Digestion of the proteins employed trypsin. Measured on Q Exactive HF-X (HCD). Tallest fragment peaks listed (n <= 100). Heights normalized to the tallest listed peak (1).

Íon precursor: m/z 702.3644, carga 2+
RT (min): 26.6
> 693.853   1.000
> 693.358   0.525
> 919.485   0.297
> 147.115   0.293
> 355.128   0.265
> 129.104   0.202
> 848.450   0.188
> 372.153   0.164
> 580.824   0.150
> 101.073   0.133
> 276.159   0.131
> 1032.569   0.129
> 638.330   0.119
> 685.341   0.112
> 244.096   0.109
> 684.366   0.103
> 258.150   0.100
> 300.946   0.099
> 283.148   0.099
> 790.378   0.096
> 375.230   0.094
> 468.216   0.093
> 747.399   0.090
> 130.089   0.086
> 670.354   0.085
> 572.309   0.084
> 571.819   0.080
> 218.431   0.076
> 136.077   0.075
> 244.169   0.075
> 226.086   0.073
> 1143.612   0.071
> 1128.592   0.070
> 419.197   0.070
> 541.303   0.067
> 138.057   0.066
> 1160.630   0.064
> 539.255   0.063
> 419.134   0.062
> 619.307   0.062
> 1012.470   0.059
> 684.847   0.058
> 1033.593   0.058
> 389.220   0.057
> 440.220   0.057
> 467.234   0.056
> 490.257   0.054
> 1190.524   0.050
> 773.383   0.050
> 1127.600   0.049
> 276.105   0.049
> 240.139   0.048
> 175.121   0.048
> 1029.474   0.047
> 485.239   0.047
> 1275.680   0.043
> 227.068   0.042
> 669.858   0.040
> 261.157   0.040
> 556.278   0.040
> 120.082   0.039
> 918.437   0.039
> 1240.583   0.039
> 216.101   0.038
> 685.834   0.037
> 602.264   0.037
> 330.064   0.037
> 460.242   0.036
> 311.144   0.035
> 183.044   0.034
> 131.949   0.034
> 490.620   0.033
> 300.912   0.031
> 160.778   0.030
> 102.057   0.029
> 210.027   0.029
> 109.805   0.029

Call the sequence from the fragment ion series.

Precursor (2+) at m/z 702.3644: neutral mass 1402.714 Da.

y ladder, starting at 19.018 for water plus a proton, read from the C-terminus:
y1 147.115: +128.097 = K
y2 276.159: +129.044 = E
y3 375.230: +99.071 = V
y4 490.257: +115.027 = D
y5 619.307: +129.050 = E
y6 747.399: +128.092 = K
y7 848.450: +101.051 = T
y8 919.485: +71.035 = A
y9 1032.569: +113.084 = L/I
y10 1160.630: +128.061 = Q
From the last y ion up to MH+: 243.09 = a gap that fits D + Q, or E + N, or G + W (order open)

Reading the b ions from the N-terminus, with a proton (1.007) as the start:
b2 244.096: +243.089 = a gap that fits D + Q, or E + N, or G + W (order open)
b3 372.153: +128.057 = Q
b4 485.239: +113.086 = L/I
b5 556.278: +71.039 = A

From these steps alone: [243.089 Da]QLATKEDVEK. L is written for L/I.

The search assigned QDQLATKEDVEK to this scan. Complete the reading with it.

Gap 243.089 -> QD (243.086)
Peptide mass: 1402.694 Da (calculated).

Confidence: 99%
What each peak is:
101.073 → a1
102.057 → imm. E
129.104 → y1-H2O
130.089 → y1-NH3
147.115 → y1
216.101 → a2
226.086 → b2-H2O
227.068 → b2-NH3
244.096 → b2
258.150 → y2-H2O
276.159 → y2
355.128 → b3-NH3
372.153 → b3
375.230 → y3
460.242 → y8^2
467.234 → b4-H2O
468.216 → b4-NH3
485.239 → b4
490.257 → y4
539.255 → b5-NH3
556.278 → b5
571.819 → y10-H2O^2
572.309 → y10-NH3^2
580.824 → y10^2
619.307 → y5
638.330 → y11^2
693.358 → precursor-H2O^2
693.853 → precursor-NH3^2
747.399 → y6
848.450 → y7
919.485 → y8
1012.470 → b9-NH3
1032.569 → y9
1143.612 → y10-NH3
1160.630 → y10
1240.583 → b11-NH3